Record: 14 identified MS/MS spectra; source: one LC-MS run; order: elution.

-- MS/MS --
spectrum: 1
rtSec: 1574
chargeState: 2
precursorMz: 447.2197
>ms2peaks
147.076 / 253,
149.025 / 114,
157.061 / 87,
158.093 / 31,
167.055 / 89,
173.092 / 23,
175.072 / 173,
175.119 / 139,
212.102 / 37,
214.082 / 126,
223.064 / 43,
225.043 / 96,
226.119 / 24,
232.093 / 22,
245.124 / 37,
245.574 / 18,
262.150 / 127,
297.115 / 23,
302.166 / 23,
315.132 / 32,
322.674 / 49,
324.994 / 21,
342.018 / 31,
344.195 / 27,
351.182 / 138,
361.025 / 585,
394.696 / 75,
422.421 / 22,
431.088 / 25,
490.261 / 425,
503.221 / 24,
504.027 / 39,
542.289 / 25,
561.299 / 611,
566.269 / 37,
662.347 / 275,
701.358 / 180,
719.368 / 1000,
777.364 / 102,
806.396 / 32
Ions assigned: a2 (147.076); b2-H2O (157.061); y1-NH3 (158.093); int(TA) (173.092); b2 (175.072); y1 (175.119); b3-H2O (214.082); b3 (232.093); y2-NH3 (245.124); y2 (262.150); b4-H2O (315.132); y6-H2O^2 (322.674); y3-NH3 (344.195); y7-H2O^2 (351.182); y8-H2O^2 (394.696); y4 (490.261); y5 (561.299); y6 (662.347); y7-H2O (701.358); y7 (719.368); y8 (806.396)
Interpretation: SSGTAEVSR, probability 99%
Theoretical neutral mass: 892.4250 Da
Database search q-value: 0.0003
Order not shown by the fragments: E6-V7

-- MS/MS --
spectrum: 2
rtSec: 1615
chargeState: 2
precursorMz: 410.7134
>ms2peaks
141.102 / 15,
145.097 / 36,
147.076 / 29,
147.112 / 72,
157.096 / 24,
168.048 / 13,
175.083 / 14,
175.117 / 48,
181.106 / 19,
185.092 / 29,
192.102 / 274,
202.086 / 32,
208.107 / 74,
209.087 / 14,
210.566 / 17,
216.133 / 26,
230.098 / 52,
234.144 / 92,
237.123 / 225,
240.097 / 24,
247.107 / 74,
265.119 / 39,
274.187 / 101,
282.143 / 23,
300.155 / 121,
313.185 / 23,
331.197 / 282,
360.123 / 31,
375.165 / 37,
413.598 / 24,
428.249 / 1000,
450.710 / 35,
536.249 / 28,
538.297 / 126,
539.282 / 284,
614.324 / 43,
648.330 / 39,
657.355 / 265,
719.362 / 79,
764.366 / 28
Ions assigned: y1 (147.112); int(PS-CO) (157.096); int(PS) (185.092); y2-H2O (216.133); y2 (234.144); a2 (237.123); b2-H2O (247.107); b2 (265.119); int(PPS) (282.143); y3-H2O (313.185); y3 (331.197); b3-H2O (375.165); y4 (428.249); y5-H2O (538.297); y5-NH3 (539.282); y6 (657.355)
Interpretation: YTQPPSK, probability 99%
Theoretical neutral mass: 819.4127 Da
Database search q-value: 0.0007
Order not shown by the fragments: none

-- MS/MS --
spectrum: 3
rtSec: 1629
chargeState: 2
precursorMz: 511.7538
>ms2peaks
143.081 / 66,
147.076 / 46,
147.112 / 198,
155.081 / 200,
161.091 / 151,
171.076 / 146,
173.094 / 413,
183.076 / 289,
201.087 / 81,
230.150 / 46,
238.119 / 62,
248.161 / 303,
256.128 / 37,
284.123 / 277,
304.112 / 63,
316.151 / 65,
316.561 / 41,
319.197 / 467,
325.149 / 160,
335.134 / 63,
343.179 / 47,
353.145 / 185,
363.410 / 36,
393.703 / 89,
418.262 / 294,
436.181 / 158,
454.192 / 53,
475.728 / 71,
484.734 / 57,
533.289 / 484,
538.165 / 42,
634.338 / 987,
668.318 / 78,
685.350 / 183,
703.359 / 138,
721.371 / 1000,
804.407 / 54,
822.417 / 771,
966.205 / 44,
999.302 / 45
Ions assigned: y1 (147.112); a2 (173.094); b2-H2O (183.076); b2 (201.087); y2-H2O (230.150); y2 (248.161); b3-H2O (284.123); int(STD) (304.112); int(TDV) (316.151); y3 (319.197); y4 (418.262); y5 (533.289); y6 (634.338); y7-H2O (703.359); y7 (721.371); y8-H2O (804.407); y8 (822.417)
Interpretation: EATSTDVATK, probability 99%
Theoretical neutral mass: 1021.4928 Da
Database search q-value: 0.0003
Order not shown by the fragments: E1-A2

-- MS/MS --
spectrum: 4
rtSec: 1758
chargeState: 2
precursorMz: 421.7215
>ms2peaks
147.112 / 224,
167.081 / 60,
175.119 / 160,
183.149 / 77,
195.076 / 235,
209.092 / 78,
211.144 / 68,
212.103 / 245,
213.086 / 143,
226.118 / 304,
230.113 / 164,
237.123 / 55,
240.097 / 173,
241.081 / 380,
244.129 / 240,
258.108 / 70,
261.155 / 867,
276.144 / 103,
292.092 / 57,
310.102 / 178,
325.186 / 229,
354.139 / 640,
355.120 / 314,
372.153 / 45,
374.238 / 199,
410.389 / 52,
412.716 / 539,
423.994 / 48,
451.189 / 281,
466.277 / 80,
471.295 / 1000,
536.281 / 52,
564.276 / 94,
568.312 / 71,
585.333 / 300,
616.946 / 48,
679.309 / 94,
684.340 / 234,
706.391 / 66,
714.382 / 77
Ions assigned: y1 (147.112); int(PL-CO) (183.149); int(PL) (211.144); int(NP) (212.103); a2 (230.113); b2-H2O (240.097); b2-NH3 (241.081); y2-NH3 (244.129); b2 (258.108); y2 (261.155); int(NPL) (325.186); b3-H2O (354.139); b3-NH3 (355.120); b3 (372.153); y3 (374.238); p-H2O^2 (412.716); b4-H2O (451.189); y4 (471.295); b5-H2O (564.276); y5-NH3 (568.312); y5 (585.333); b6-NH3 (679.309); y6 (714.382)
Interpretation: QENPLNK, probability 99%
Theoretical neutral mass: 841.4294 Da
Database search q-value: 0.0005
Order not shown by the fragments: none

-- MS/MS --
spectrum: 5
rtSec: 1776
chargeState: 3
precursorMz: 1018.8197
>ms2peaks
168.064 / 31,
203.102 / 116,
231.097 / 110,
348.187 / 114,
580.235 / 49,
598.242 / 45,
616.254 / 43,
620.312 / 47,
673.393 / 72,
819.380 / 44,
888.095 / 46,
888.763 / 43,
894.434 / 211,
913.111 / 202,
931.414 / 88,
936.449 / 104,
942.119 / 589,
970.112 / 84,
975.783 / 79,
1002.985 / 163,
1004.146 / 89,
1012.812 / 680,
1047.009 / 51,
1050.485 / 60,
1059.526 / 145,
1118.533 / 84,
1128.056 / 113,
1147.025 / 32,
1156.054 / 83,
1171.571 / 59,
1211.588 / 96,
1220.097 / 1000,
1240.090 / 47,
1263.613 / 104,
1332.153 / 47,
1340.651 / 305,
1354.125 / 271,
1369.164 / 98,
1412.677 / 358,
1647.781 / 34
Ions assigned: a2 (203.102); b2 (231.097); y3 (348.187); b7-H2O (598.242); b7 (616.254); y8 (819.380); y28^3 (913.111); b20-H2O^2 (931.414); y29^3 (942.119); y20^2 (1002.985); p-H2O^3 (1012.812); b11 (1050.485); y21^2 (1059.526); b23^2 (1118.533); y22^2 (1128.056); y23^2 (1171.571); y24-NH3^2 (1211.588); y24^2 (1220.097); y25^2 (1263.613); y27^2 (1340.651); b28^2 (1354.125); y28^2 (1369.164); y29^2 (1412.677); y17 (1647.781)
Interpretation: TESGPGSPSHLSNRPSSGGSVTRPSTADSNK, probability 90%
Theoretical neutral mass: 3053.4398 Da
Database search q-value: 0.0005
Order not shown by the fragments: T1-E2, P5-G6, S12-R14, P15-R23, P24-D28, S29-K31

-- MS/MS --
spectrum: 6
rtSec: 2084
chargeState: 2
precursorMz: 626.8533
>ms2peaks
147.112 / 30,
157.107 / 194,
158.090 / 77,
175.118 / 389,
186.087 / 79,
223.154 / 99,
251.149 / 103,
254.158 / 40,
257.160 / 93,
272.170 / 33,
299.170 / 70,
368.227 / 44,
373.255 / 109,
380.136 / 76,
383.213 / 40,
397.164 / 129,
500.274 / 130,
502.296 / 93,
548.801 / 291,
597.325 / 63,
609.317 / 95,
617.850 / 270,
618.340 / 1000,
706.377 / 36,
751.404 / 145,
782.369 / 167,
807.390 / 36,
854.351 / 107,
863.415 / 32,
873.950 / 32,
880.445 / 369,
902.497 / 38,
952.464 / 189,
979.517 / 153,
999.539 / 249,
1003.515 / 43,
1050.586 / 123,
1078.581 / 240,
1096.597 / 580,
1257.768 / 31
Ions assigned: y1-H2O (157.107); y1-NH3 (158.090); y1 (175.118); b2 (254.158); y2-NH3 (257.160); y3 (373.255); y9^2 (500.274); y4 (502.296); y10^2 (548.801); p-H2O^2 (617.850); p-NH3^2 (618.340); b7 (751.404); b8-NH3 (863.415); b8 (880.445); y8 (902.497); b9 (979.517); y9 (999.539); a10 (1050.586); b10 (1078.581); y10 (1096.597)
Interpretation: RPPGLTEEVVR, probability 99%
Theoretical neutral mass: 1251.6935 Da
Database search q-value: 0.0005
Order not shown by the fragments: G4-E7

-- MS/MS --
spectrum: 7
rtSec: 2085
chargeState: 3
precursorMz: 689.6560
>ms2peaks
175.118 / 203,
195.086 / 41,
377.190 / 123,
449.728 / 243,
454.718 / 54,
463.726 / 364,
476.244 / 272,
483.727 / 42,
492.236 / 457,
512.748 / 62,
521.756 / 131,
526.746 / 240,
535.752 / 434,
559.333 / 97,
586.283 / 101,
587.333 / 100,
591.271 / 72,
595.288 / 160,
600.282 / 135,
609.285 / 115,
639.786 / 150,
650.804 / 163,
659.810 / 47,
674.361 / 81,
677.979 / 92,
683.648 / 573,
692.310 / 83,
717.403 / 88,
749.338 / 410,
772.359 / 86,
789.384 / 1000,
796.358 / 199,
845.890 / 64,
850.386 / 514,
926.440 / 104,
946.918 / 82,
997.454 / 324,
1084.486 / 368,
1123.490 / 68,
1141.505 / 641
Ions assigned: y1 (175.118); int(HG) (195.086); b3 (377.190); b8-H2O^2 (454.718); b8^2 (463.726); y4 (476.244); b9-NH3^2 (483.727); b9^2 (492.236); b10-H2O^2 (526.746); b10^2 (535.752); a5 (559.333); b5 (587.333); y5 (591.271); b11-H2O^2 (600.282); b11^2 (609.285); y12^2 (639.786); b12-H2O^2 (650.804); b12^2 (659.810); b6 (674.361); p-H2O^3 (683.648); y7 (749.338); b7-NH3 (772.359); b7 (789.384); b15^2 (796.358); b16^2 (845.890); y8 (850.386); b8 (926.440); b18^2 (946.918); y9 (997.454); y10 (1084.486); y11-H2O (1123.490); y11 (1141.505)
Interpretation: RGYPISDHGSFTGTDVSDR, probability 99%
Theoretical neutral mass: 2065.9453 Da
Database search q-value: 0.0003
Order not shown by the fragments: R1-Y3, P4-I5, G13-T14, S17-D18

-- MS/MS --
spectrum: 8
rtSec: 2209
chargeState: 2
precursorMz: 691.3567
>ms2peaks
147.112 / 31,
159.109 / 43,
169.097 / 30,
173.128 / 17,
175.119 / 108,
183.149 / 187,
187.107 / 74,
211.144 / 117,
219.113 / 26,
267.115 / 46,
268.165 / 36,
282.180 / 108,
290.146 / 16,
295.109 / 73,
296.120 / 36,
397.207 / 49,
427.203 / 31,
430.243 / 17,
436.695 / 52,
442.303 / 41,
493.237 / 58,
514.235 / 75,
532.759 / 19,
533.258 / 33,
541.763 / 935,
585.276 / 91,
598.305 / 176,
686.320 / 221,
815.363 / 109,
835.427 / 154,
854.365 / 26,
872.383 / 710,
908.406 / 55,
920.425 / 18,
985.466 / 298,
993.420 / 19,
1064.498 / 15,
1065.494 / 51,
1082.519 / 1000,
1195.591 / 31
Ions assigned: b2-H2O (169.097); y1 (175.119); int(LP-CO) (183.149); b2 (187.107); int(LP) (211.144); int(PLG) (268.165); b3-H2O (282.180); y2 (290.146); int(PLGE) (397.207); y3 (427.203); y8^2 (436.695); y9^2 (493.237); y4 (514.235); y10-H2O^2 (532.759); y10^2 (541.763); y5 (585.276); y11^2 (598.305); y6 (686.320); y7 (815.363); y8-H2O (854.365); y8 (872.383); y9 (985.466); y10-NH3 (1065.494); y10 (1082.519)
Interpretation: VSLPLGETASHDR, probability 99%
Theoretical neutral mass: 1380.6997 Da
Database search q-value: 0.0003
Order not shown by the fragments: V1-S2

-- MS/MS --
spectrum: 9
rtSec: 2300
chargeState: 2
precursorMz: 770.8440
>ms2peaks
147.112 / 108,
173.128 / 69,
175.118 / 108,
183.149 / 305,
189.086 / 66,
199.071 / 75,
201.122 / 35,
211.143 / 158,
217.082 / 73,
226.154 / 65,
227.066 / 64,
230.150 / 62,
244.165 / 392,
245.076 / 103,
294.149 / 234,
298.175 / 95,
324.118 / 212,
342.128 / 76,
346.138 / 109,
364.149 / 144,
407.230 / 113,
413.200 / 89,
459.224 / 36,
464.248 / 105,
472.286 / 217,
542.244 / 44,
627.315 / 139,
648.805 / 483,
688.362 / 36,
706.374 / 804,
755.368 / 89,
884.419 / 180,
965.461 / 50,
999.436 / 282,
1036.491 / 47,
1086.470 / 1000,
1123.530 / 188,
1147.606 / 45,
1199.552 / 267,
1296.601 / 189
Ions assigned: y1 (147.112); int(LS-CO) (173.128); int(PL-CO) (183.149); int(LS) (201.122); int(PL) (211.143); a2 (217.082); y2-H2O (226.154); b2-H2O (227.066); y2 (244.165); b2 (245.076); int(PLS) (298.175); b3-H2O (324.118); b3 (342.128); y3 (407.230); int(DPLS) (413.200); y4 (464.248); b5 (542.244); y5 (627.315); y11^2 (648.805); y6 (755.368); y7 (884.419); y8 (999.436); y9 (1086.470); y10 (1199.552); y11 (1296.601)
Interpretation: EDPLSDEQYGYPK, probability 99%
Theoretical neutral mass: 1539.6729 Da
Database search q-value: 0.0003
Order not shown by the fragments: E1-D2

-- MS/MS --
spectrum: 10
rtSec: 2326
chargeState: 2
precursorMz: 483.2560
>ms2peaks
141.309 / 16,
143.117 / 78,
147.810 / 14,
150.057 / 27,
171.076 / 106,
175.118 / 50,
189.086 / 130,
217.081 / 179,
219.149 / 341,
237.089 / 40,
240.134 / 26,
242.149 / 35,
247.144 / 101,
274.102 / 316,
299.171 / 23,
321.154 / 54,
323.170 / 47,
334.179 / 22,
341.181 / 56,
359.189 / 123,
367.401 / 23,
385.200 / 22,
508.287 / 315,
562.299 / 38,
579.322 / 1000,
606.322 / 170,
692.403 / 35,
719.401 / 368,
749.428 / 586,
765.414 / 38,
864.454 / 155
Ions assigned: y1 (175.118); a2 (189.086); b2 (217.081); int(GIA) (242.149); b3 (274.102); int(GIAG) (299.171); y2-NH3 (321.154); y4 (508.287); y5-NH3 (562.299); y5 (579.322); y6 (692.403); y7 (749.428); y8 (864.454)
Interpretation: TDGIAGLYR, probability 99%
Theoretical neutral mass: 964.4978 Da
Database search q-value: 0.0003
Order not shown by the fragments: G6-Y8

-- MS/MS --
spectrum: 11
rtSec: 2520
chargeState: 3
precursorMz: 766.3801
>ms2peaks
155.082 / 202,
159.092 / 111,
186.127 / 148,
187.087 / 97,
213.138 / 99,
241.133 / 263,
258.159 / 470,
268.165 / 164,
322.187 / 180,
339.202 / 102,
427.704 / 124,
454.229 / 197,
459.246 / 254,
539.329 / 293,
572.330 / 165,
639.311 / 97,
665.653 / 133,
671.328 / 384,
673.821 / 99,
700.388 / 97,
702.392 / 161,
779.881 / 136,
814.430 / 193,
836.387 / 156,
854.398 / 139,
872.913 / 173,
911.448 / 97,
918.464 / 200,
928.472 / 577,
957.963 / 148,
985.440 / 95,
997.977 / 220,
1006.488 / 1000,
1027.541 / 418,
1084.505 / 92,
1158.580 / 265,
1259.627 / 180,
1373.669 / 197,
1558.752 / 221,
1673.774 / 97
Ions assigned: int(PG) (155.082); imm(W) (159.092); a2 (258.159); int(PGL) (268.165); y2 (322.187); int(PGLA) (339.202); int(PGLAD) (454.229); y3 (459.246); y4 (572.330); y18^3 (671.328); y5 (700.388); y13^2 (779.881); y6 (814.430); y15^2 (872.913); y7-NH3 (911.448); y7 (928.472); y17^2 (957.963); y18-NH3^2 (997.977); y18^2 (1006.488); y8 (1027.541); y9 (1158.580); y10 (1259.627); y11 (1373.669); y13 (1558.752); y14 (1673.774)
Interpretation: WVPGLADGQNTMVNNQLHFR, probability 99%
Theoretical neutral mass: 2296.1171 Da
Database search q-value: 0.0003
Order not shown by the fragments: W1-V2, G4-L5, G8-Q9, F19-R20

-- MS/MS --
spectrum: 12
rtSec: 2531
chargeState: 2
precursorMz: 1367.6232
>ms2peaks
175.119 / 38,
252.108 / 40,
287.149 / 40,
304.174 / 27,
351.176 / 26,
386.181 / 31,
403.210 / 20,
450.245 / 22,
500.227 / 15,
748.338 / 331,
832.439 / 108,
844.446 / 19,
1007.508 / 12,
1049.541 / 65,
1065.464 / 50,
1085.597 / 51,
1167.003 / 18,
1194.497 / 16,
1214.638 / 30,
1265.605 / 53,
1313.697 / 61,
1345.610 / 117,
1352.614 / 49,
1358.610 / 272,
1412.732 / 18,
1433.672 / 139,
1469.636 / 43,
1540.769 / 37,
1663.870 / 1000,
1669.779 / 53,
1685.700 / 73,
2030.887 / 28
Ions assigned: y1 (175.119); b2-NH3 (287.149); b2 (304.174); y3-NH3 (386.181); y3 (403.210); y4-NH3 (500.227); y7 (748.338); b9 (1049.541); y10 (1065.464); y11 (1194.497); b11 (1265.605); p-H2O^2 (1358.610); y13 (1469.636); b13 (1540.769); b14 (1669.779); y15 (1685.700)
Interpretation: FRVPSGYLESEFQETTDSGSNPMR, probability 90%
Theoretical neutral mass: 2733.2341 Da
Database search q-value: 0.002
Order not shown by the fragments: F1-R2, V3-E9, S10-E11, F12-Q13, T15-D17, S18-N21, P22-M23

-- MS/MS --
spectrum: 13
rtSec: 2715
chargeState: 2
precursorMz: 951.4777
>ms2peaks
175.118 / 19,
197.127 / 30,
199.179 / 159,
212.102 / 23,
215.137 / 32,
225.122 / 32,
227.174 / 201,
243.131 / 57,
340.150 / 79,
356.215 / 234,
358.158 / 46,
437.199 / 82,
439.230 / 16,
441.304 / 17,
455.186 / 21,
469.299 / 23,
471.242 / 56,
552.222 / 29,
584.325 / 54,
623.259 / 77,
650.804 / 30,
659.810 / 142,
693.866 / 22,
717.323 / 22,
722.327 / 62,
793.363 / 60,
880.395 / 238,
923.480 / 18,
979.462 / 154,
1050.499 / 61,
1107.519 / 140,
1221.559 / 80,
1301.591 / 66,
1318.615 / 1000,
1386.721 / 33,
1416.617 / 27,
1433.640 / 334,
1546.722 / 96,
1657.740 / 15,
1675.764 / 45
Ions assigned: y1 (175.118); a2 (199.179); int(PN) (212.102); int(LE-CO) (215.137); int(LE-H2O) (225.122); b2 (227.174); int(LE) (243.131); int(EID-H2O) (340.150); b3 (356.215); int(EID) (358.158); y3 (437.199); int(PNGAV) (439.230); a4 (441.304); b4 (469.299); int(LEID) (471.242); y4 (552.222); b5 (584.325); y5 (623.259); y13-H2O^2 (650.804); y13^2 (659.810); y14^2 (717.323); y6 (722.327); y7 (793.363); y8 (880.395); b9 (923.480); y9 (979.462); y10 (1050.499); y11 (1107.519); y12 (1221.559); y13-NH3 (1301.591); y13 (1318.615); y14-NH3 (1416.617); y14 (1433.640); y15 (1546.722); y16-H2O (1657.740); y16 (1675.764)
Interpretation: LLEIDPNGAVSAVADMMR, probability 99%
Theoretical neutral mass: 1900.9387 Da
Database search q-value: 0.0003
Order not shown by the fragments: none

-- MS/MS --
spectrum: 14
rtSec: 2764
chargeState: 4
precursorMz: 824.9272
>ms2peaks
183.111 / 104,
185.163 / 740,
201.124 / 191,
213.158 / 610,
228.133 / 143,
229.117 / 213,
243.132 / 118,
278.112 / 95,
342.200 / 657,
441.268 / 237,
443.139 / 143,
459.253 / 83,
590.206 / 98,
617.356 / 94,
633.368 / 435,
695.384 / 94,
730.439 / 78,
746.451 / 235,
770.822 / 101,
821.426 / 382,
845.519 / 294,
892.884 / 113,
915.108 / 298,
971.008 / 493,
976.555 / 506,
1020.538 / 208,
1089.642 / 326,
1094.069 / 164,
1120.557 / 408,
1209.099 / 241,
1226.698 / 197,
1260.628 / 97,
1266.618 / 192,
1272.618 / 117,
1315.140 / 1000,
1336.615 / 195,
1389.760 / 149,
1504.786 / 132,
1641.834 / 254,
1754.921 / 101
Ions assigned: a2 (185.163); int(EV-CO) (201.124); b2 (213.158); int(IN) (228.133); int(EV) (229.117); int(IE) (243.132); b3 (342.200); b4 (441.268); int(PDDD) (443.139); int(PDDDF) (590.206); y5 (633.368); y11^2 (695.384); y6 (746.451); y13^2 (821.426); y7 (845.519); y22^3 (915.108); y15^2 (971.008); y8 (976.555); y16^2 (1020.538); y9 (1089.642); y17^2 (1094.069); y19^2 (1209.099); y10 (1226.698); y20^2 (1266.618); y21^2 (1315.140); y11 (1389.760); y12 (1504.786); y13 (1641.834); y14 (1754.921)
Interpretation: VIEVINPDDDFVWIHDYHLMVLPTFLR, probability 99%
Theoretical neutral mass: 3295.6740 Da
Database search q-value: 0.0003
Order not shown by the fragments: V1-I2, P23-R27

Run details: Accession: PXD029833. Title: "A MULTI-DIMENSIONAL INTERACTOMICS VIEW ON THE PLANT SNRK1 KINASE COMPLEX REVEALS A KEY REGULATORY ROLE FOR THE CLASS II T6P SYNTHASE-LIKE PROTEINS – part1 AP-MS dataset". Species of origin: Arabidopsis thaliana. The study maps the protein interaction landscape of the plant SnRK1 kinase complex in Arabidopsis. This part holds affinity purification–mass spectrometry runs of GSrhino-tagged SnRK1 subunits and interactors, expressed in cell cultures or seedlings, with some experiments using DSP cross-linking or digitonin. The protease used was trypsin.